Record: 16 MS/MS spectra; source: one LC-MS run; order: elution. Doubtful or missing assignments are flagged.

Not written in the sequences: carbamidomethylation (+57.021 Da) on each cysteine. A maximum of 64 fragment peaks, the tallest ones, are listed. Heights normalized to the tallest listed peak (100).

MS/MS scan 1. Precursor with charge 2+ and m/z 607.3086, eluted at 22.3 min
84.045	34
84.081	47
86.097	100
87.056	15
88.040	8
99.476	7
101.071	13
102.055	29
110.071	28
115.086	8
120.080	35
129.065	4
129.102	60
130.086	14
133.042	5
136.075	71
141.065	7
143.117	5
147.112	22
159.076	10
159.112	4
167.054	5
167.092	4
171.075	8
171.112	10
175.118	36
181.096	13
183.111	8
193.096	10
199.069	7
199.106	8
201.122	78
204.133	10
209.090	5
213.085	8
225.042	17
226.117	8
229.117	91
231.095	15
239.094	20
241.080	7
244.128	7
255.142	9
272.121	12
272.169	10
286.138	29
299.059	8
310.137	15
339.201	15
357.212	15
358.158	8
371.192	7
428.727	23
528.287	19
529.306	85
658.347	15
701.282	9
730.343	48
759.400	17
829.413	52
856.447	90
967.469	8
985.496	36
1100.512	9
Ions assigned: 175.118: y1, 529.306: y5, 658.347: y6, 759.400: y7, 856.447: y8, 428.727: y8++, 985.496: y9, 229.117: b2, 358.158: b3, 371.192: y7-H2O++, 201.122: a2, 84.045: immonium E-H2O, 102.055: immonium E
Best hit: VEEPTEPSAVR
Posterior probability: 90%

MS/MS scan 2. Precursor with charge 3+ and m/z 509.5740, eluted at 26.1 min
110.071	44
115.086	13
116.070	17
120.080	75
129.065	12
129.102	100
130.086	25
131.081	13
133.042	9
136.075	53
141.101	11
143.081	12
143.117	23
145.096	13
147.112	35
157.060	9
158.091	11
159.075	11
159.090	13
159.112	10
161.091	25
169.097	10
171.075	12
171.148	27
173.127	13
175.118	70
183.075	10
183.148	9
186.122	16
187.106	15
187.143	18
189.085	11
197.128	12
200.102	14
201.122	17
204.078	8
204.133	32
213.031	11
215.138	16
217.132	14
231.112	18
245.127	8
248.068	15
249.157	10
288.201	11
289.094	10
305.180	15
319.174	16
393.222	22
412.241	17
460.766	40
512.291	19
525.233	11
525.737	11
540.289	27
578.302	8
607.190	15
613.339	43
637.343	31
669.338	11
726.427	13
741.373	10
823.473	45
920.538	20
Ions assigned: none
Best hit: unassigned

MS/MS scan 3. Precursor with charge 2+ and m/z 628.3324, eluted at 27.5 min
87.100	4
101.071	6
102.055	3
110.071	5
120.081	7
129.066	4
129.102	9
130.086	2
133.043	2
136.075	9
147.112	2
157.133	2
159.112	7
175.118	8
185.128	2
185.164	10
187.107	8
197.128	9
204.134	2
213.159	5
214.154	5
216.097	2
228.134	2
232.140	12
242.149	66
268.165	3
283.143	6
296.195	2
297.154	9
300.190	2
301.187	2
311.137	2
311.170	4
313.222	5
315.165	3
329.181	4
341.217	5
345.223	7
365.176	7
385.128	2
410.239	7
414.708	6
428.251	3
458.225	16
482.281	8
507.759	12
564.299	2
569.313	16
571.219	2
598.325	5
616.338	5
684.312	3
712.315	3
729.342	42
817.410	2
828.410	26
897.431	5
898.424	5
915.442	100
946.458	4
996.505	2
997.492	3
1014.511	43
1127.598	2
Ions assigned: none
Best hit: unassigned

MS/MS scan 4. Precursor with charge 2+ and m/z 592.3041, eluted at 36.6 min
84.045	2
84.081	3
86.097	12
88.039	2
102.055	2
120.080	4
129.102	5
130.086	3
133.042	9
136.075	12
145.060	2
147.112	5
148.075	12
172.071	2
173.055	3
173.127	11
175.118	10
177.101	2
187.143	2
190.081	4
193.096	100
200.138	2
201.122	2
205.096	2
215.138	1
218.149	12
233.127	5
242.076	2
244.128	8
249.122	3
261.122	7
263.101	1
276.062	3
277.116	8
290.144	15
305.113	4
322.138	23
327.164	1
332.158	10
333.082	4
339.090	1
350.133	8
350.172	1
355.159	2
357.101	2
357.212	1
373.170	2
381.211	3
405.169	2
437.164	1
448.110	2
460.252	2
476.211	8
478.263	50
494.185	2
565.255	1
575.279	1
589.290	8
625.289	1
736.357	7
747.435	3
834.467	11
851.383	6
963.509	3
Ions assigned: none
Best hit: unassigned

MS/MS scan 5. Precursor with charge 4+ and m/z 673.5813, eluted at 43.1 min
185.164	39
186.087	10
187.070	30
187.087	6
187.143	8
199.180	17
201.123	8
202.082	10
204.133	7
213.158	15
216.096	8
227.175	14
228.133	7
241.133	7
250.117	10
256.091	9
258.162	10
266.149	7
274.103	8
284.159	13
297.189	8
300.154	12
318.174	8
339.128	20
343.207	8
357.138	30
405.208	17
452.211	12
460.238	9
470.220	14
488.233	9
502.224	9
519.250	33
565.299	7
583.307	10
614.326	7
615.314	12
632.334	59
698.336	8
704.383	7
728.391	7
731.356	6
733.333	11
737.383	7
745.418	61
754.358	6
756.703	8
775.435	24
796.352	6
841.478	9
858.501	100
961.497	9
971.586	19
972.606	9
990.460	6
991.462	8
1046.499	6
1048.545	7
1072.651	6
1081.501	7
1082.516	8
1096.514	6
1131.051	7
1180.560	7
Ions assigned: none
Best hit: unidentified
Part of the spectrum fits: GESTILILNSNGK, charge 2, m/z 673.37; its peaks: 187.070: b2, 204.133: y2, 274.103: b3, 318.174: y3, 405.208: y4, 488.233: b5, 519.250: y5, 632.334: y6, 745.418: y7, 858.501: y8, 971.586: y9

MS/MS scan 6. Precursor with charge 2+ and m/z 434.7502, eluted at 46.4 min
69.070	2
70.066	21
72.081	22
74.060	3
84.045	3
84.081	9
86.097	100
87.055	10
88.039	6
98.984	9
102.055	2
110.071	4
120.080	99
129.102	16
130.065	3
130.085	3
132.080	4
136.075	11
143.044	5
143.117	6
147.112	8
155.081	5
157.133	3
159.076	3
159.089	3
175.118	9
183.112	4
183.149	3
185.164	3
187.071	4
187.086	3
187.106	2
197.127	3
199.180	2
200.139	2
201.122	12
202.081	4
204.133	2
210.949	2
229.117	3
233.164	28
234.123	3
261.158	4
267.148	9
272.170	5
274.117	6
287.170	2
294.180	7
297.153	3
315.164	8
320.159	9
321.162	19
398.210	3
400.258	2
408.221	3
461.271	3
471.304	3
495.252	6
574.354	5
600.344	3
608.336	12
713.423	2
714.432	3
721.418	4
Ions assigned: 147.112: y1, 294.180: y2, 408.221: y3, 495.252: y4, 608.336: y5, 721.418: y6, 261.158: b2, 461.271: b4, 129.102: y1-H2O, 130.085: y1-NH3, 233.164: a2, 183.112: LS-H2O internal, 201.122: LS internal, 202.081: SN internal, 297.153: LSN-H2O internal, 315.164: LSN internal, 84.081: immonium K-NH3, 86.097: immonium L/I, 87.055: immonium N, 120.080: immonium F
Best hit: FILSNFK
Posterior probability: 90%

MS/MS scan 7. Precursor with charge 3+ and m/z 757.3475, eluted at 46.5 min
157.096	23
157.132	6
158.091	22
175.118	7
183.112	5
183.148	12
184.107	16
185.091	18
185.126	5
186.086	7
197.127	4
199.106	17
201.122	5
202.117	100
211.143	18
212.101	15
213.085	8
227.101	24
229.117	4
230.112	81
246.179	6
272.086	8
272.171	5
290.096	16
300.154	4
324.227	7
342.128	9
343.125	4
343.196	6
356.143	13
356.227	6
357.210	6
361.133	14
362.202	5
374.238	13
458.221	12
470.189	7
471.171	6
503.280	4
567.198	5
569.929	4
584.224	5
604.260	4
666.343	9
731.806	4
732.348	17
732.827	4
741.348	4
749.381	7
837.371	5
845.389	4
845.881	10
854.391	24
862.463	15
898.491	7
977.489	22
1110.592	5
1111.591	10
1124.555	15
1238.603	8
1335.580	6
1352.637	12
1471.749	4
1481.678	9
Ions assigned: none
Best hit: no confident match

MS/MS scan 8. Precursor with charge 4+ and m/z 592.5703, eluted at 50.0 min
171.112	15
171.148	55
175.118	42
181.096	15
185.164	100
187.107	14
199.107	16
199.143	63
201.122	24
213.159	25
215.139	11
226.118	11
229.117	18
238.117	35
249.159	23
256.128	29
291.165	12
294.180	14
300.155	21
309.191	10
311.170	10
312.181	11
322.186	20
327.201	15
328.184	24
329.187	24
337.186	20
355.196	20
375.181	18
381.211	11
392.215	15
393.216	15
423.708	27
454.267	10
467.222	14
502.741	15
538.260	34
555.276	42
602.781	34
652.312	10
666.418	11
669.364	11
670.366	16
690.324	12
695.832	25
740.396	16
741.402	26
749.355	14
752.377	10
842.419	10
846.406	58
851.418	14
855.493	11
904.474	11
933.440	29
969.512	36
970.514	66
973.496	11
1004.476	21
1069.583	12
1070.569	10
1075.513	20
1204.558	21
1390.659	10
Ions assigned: none
Best hit: unknown

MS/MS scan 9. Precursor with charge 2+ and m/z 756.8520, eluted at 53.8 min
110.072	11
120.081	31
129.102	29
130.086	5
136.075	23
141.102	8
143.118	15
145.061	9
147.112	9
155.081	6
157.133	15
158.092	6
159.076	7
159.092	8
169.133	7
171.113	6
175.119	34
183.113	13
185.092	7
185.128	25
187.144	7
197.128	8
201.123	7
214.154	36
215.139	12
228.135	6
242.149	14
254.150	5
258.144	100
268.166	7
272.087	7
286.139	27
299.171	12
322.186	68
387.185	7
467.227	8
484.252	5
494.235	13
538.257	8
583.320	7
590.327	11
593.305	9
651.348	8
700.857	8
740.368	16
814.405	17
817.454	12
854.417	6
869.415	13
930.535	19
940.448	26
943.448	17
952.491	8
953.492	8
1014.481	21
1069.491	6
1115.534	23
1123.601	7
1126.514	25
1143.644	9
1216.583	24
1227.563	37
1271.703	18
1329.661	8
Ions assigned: none
Best hit: none found

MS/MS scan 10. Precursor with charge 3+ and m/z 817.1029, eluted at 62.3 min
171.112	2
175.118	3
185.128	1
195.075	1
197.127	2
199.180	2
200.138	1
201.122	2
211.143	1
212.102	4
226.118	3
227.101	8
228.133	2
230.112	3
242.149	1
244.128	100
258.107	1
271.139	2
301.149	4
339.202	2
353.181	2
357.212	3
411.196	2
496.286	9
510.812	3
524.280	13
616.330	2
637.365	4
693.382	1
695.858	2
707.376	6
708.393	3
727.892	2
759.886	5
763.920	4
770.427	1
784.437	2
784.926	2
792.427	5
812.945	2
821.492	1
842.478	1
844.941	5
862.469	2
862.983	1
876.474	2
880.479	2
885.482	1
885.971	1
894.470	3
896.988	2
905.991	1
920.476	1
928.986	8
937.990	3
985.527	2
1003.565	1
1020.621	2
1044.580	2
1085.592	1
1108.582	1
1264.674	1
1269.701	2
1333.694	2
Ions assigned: none
Best hit: no reliable match

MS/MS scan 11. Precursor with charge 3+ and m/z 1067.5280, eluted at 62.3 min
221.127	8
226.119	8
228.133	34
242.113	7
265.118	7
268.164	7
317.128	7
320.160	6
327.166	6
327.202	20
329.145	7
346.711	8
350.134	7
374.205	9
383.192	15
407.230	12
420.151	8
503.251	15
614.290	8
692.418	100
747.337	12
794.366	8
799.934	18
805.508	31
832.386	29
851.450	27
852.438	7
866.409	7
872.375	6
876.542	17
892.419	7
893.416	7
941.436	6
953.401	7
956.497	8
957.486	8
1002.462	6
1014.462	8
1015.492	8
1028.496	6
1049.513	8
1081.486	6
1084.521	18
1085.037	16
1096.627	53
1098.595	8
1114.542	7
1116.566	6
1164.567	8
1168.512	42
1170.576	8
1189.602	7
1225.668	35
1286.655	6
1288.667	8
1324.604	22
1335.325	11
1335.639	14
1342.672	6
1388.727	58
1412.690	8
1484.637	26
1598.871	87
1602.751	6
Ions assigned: none
Best hit: none found

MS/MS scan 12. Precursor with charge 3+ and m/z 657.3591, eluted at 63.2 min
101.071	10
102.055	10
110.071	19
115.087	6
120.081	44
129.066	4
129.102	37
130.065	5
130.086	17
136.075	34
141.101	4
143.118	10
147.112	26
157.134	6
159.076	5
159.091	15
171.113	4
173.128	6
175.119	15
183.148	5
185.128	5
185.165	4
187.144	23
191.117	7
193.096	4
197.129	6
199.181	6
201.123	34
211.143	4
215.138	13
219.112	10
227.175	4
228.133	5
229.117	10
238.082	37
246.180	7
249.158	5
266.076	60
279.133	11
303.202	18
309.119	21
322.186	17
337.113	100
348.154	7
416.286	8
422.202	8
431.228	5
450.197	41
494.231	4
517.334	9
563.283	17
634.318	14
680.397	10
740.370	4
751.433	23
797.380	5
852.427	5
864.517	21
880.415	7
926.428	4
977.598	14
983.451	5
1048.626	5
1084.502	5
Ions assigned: none
Best hit: unidentified

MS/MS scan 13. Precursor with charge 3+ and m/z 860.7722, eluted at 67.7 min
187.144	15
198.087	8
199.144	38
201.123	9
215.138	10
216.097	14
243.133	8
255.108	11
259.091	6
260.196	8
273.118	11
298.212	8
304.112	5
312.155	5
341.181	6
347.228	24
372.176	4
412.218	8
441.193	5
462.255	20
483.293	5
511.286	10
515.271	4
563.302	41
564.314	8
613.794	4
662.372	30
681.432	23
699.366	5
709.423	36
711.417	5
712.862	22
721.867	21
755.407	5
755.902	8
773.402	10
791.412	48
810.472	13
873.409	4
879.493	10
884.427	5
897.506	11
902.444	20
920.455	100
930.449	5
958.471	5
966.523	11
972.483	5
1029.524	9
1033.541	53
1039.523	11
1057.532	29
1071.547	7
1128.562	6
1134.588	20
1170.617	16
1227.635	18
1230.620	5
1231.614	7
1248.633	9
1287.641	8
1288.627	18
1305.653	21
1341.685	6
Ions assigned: none
Best hit: no peptide assigned

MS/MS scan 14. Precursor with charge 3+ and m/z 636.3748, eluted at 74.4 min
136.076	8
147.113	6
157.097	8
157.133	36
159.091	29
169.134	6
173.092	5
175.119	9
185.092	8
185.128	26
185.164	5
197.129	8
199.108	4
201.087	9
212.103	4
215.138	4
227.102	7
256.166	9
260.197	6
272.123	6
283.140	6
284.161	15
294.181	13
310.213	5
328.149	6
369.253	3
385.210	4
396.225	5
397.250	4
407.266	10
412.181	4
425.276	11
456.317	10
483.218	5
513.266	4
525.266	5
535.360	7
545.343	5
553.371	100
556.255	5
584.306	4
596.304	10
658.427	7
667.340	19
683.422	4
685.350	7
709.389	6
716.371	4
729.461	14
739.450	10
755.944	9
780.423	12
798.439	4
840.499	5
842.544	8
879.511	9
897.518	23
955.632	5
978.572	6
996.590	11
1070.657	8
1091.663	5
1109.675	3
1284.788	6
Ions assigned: none
Best hit: no reliable match
Part of the spectrum fits: ALAEAGATIIVGTWPPVLK, charge 3, m/z 636.37; its peaks: 147.113: y1, 185.128: b2, 256.166: b3, 260.197: y2, 385.210: b4, 456.317: y4, 513.266: b6, 553.371: y5, 584.306: b7, 685.350: b8, 739.450: y6, 798.439: b9, 840.499: y7, 897.518: y8, 996.590: y9, 1109.675: y10

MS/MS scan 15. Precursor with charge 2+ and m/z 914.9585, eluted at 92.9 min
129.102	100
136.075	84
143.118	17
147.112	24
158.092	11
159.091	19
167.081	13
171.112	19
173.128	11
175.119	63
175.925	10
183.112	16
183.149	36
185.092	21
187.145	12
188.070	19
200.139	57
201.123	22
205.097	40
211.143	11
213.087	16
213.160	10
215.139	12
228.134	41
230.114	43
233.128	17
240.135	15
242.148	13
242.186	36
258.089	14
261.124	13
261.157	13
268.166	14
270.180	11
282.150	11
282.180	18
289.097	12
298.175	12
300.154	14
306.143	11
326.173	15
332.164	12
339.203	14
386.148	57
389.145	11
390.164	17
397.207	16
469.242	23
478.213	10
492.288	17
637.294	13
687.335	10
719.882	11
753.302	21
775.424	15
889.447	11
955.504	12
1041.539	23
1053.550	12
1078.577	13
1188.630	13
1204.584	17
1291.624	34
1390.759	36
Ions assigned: none
Best hit: unidentified

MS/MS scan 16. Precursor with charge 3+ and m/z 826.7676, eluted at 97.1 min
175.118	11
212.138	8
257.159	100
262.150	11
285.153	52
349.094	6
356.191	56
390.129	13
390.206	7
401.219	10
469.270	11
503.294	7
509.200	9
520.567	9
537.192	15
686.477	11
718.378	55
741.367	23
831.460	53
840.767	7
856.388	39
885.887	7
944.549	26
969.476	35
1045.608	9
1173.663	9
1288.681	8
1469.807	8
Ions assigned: none
Best hit: no peptide assigned

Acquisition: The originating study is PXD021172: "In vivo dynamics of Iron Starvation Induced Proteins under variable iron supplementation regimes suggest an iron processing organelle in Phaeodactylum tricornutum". Source species: Phaeodactylum tricornutum. The sample: material: cells. Enzyme used for proteolysis: trypsin. The instrument in this experiment was Q Exactive Plus.